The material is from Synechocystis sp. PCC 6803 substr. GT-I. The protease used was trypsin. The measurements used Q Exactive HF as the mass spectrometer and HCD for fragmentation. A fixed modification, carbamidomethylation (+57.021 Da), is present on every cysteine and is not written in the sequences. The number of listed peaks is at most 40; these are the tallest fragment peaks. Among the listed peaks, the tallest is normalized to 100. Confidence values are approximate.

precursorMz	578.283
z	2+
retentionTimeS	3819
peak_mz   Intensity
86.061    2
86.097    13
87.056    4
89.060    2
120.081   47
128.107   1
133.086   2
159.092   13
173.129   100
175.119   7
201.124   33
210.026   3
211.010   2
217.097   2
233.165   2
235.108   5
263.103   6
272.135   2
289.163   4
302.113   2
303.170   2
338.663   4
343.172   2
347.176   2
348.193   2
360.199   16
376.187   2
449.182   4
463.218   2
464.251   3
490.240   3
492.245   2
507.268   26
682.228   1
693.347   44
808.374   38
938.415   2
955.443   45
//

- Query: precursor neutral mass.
  From (m/z − 1.00728) × 2 we get 1154.551 Da.

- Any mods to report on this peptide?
  No modification to report.

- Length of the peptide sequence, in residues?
  A total of 9 residues.

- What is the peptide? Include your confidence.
    SLFDWFANR (0.99)

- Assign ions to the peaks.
  175.12: y1 +R, 289.16: y2 +N, 360.20: y3 +A, 507.27: y4 +F, 693.35: y5 +W, 347.18: y5++, 808.37: y6 +D, 955.44: y7 +F, 201.12: b2 +SL, 348.19: b3 +F, 463.22: b4 +D, 272.14: y2-NH3, 343.17: y3-NH3, 490.24: y4-NH3, 338.66: y5-NH3++, 938.42: y7-NH3, 173.13: a2, 235.11: int. FD-CO, 263.10: int. FD, 302.11: int. DW, 376.19: int. LFD, 449.18: int. FDW, 86.10: immonium L/I, 87.06: immonium N, 120.08: immonium F, 159.09: immonium W